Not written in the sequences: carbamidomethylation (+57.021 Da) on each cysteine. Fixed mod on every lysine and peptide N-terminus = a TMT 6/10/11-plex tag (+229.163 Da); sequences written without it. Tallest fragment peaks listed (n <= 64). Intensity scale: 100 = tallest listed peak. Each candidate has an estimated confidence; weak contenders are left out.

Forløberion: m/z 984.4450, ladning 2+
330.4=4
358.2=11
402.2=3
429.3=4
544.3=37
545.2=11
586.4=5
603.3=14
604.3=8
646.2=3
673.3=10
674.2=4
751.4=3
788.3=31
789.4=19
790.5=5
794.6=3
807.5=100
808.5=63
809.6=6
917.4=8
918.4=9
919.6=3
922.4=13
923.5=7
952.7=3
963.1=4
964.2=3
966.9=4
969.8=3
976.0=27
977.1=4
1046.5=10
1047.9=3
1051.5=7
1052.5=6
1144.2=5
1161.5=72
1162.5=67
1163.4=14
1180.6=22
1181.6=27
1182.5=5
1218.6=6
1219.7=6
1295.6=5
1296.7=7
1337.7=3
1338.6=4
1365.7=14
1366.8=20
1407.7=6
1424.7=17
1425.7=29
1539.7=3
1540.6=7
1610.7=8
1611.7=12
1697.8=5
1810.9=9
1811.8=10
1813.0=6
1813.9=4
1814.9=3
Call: QADEDEEDGFPSFPR (prob. 99%)
Theoretical neutral mass: 1966.8748 Da | Intensity explained: 69% | Source protein: Clusterin-associated protein 1 (PAPYR_6152, A0ABQ8UN78) | Organism: Paratrimastix pyriformis | Precursor neutral mass: 1966.875 Da | Stretches of unproven order: P11-R15
Peaks accounted for: 330.4 -> a1, 358.2 -> b1, 402.2 -> y3-NH3, 429.3 -> b2, 544.3 -> b3, 545.2 -> b3 isotope, 586.4 -> y5-NH3, 603.3 -> y5, 673.3 -> b4, 674.2 -> b4 isotope, 788.3 -> b5, 789.4 -> b5 isotope, 807.5 -> y7, 808.5 -> y7 isotope, 917.4 -> b6, 922.4 -> y8, 923.5 -> y8 isotope, 1046.5 -> b7, 1051.5 -> y9, 1052.5 -> y9 isotope, 1161.5 -> b8, 1162.5 -> b8 isotope, 1180.6 -> y10, 1218.6 -> b9, 1295.6 -> y11, 1337.7 -> a10, 1365.7 -> b10, 1407.7 -> y12-NH3, 1424.7 -> y12, 1539.7 -> y13, 1610.7 -> y14

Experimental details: organism=Paratrimastix pyriformis. Sample conditions: material: cells; tmt channels: differential centrifugation subcellular fractions (LOPIT). Digestion of the proteins employed trypsin. Recorded with CID fragmentation (instrument: Orbitrap Fusion). MS2 resolution: low (0.5 m/z tolerance).